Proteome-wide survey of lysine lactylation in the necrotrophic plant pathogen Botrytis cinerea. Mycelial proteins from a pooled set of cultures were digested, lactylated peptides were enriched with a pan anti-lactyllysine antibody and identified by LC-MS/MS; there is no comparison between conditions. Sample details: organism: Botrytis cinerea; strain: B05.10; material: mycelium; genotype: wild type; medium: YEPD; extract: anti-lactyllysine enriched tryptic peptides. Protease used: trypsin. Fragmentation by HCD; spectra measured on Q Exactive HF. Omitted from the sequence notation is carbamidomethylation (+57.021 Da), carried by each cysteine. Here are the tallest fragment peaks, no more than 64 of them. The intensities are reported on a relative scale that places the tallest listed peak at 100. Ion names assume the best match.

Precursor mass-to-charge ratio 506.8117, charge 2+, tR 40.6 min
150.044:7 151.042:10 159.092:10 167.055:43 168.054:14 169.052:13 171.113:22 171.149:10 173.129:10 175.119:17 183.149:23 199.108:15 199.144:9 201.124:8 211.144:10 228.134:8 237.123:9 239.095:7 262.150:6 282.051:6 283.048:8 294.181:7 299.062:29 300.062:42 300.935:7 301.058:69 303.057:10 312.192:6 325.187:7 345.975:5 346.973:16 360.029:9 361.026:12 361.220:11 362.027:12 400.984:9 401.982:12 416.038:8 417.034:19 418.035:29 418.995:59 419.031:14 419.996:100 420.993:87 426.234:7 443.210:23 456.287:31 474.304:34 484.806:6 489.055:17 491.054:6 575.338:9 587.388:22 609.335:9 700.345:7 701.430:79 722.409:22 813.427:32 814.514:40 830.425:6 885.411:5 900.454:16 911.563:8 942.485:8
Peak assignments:
175.119: y_1 +R
262.150: y_2 +S
361.220: y_3 +V
474.304: y_4 +L
587.388: y_5 +I
701.430: y_6 +N
814.514: y_7 +I
911.563: y_8 +P
456.287: y_8 2+
199.108: b_2 +TP
312.192: b_3 +I
426.234: b_4 +N
294.181: b_3-H2O
171.113: a_2
325.187: PIN internal
Plausible peptides:
  TPINILVSR [99%]
Chemical formula: C45H81N13O13 | Monoisotopic mass: 1011.6077 Da | Precursor error: +1.2 ppm | Share of listed intensity explained: 25% | Bonds covered: 8 of 8 | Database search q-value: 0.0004 | Neutral mass: 1011.609 Da